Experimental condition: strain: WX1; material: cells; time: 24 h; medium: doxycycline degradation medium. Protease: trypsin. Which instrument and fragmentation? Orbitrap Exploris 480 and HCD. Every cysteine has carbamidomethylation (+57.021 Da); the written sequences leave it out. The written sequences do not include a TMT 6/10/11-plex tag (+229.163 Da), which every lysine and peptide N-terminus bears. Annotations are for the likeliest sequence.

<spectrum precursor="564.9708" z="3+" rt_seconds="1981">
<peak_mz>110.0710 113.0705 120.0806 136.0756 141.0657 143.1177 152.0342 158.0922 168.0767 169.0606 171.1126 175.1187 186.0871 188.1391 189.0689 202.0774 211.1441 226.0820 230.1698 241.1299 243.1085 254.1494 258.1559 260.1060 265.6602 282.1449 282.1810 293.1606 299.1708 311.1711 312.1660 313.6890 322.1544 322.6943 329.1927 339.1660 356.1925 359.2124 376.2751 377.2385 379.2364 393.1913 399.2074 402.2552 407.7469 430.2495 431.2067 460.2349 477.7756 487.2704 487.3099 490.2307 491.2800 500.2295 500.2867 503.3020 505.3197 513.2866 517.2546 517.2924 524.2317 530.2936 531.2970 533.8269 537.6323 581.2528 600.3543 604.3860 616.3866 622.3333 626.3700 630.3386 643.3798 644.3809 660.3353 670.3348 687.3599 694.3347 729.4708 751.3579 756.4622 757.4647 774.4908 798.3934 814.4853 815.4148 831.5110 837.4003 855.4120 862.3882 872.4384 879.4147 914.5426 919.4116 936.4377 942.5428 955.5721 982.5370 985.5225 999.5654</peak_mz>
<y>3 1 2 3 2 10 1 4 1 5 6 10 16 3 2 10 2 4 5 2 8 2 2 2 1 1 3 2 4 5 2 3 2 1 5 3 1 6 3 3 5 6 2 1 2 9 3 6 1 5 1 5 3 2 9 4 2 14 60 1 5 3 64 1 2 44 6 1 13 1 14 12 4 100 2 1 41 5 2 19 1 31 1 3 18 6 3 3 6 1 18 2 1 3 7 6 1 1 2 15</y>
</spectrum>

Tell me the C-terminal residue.
R, that is, arginine.

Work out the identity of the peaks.
143.1177 -> internal-LG-CO, 158.0922 -> y1-NH3, 171.1126 -> internal-LG, 175.1187 -> y1, 186.0871 -> internal-GQ, 189.0689 -> internal-GM, 230.1698 -> intact tag, 243.1085 -> internal-GQG, 258.1559 -> y2-CH4SO, 260.1060 -> internal-GMA, 299.1708 -> internal-LGQ, 322.1544 -> y2, 329.1927 -> y3-CH4SO, 356.1925 -> internal-LGQG, 359.2124 -> b1, 393.1913 -> y3, 402.2552 -> a2, 430.2495 -> b2, 460.2349 -> y4-CH4SO, 503.3020 -> a3, 513.2866 -> b3-H2O, 517.2546 -> y5-CH4SO, 524.2317 -> y4, 531.2970 -> b3, 581.2528 -> y5, 616.3866 -> a4, 626.3700 -> b4-H2O, 630.3386 -> y6-CH4SO, 644.3809 -> b4, 687.3599 -> y7-CH4SO, 694.3347 -> y6, 729.4708 -> a5, 751.3579 -> y7, 757.4647 -> b5, 814.4853 -> b6, 815.4148 -> y8-CH4SO, 862.3882 -> y8-NH3, 872.4384 -> y9-CH4SO, 879.4147 -> y8, 919.4116 -> y9-NH3, 936.4377 -> y9, 942.5428 -> b7, 982.5370 -> b8-NH3, 985.5225 -> y10-CH4SO, 999.5654 -> b8

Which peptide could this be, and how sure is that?
EATILGQGIGMAM[+15.9949]R 99%

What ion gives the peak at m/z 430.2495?
m/z 430.2495 is assigned as b2, that is, the first 2 residues (EA), charge 1+.

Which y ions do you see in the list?
y1, y2, y3, y4, y5, y6, y7, y8 and y9.

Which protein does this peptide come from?
Transketolase (EG352_08410, A0AAD0YS00, Chryseobacterium indologenes), residues 532 to 545; the same sequence is also encoded elsewhere (other genes: 5).